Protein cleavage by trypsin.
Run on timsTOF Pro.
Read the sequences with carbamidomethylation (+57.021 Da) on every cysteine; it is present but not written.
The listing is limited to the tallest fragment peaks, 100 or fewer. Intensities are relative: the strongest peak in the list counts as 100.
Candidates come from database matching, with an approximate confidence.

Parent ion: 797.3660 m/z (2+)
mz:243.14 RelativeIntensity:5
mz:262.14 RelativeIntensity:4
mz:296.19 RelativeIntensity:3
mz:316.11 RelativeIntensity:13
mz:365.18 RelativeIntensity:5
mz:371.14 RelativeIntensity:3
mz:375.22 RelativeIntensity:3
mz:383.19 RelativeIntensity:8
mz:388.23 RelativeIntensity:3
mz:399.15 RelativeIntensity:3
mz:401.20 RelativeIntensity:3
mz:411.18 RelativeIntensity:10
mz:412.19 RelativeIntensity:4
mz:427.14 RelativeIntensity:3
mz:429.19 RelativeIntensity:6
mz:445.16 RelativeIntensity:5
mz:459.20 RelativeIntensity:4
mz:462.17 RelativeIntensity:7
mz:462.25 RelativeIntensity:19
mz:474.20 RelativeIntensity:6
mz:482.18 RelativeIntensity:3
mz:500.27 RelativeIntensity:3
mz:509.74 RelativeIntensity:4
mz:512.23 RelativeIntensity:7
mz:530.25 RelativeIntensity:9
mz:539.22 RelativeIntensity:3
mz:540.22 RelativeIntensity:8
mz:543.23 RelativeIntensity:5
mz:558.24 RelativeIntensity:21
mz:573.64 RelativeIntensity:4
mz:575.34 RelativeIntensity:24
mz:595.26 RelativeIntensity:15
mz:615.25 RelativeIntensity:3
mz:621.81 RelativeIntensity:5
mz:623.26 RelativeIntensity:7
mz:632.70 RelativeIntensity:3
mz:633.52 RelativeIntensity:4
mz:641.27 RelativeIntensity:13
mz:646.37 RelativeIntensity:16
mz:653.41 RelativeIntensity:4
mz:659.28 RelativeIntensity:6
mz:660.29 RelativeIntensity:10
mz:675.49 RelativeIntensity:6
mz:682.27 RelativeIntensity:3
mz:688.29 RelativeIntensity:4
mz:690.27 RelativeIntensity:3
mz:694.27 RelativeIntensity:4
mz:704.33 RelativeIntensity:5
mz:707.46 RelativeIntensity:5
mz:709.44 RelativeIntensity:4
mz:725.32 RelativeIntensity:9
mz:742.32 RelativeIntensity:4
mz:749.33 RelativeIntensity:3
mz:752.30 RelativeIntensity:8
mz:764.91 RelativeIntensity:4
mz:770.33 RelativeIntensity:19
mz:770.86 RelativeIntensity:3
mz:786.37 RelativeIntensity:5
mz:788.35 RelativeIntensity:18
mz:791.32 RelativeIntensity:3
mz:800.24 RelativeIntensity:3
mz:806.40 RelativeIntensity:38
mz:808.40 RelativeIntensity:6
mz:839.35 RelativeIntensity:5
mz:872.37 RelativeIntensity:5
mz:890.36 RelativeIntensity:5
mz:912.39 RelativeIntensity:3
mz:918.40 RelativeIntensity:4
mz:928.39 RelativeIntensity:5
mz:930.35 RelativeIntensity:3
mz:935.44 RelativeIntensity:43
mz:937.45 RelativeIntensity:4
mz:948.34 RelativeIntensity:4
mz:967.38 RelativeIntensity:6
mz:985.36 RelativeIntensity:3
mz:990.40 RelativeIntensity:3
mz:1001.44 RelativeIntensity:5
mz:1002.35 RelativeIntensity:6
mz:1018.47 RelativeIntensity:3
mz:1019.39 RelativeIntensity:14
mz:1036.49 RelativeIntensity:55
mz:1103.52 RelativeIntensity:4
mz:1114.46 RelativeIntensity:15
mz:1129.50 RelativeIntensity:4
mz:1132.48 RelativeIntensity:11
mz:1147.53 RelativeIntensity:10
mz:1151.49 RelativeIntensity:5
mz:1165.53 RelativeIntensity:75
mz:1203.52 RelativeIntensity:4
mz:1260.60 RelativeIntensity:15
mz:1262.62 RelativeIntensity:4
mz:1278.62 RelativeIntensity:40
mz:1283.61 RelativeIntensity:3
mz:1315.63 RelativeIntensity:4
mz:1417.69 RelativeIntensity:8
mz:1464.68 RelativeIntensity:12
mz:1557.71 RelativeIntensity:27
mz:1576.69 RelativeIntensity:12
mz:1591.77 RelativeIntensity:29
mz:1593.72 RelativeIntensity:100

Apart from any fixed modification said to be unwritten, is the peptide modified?
None to report.

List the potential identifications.
EGELETECAISLDK, 99%

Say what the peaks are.
262.14 is y2; 316.11 is b3; 375.22 is y3; 401.20 is a4; 411.18 is b4-H2O; 429.19 is b4; 462.25 is y4; 509.74 is y9-H2O 2+; 540.22 is b5-H2O; 558.24 is b5; 575.34 is y5; 641.27 is b6-H2O; 646.37 is y6; 659.28 is b6; 704.33 is y12 2+; 788.35 is p-H2O 2+; 806.40 is y7; 930.35 is b8-H2O; 935.44 is y8; 1018.47 is y9-H2O; 1019.39 is b9; 1036.49 is y9; 1114.46 is b10-H2O; 1132.48 is b10; 1147.53 is y10-H2O; 1165.53 is y10; 1260.60 is y11-H2O; 1278.62 is y11; 1464.68 is y13; 1593.72 is p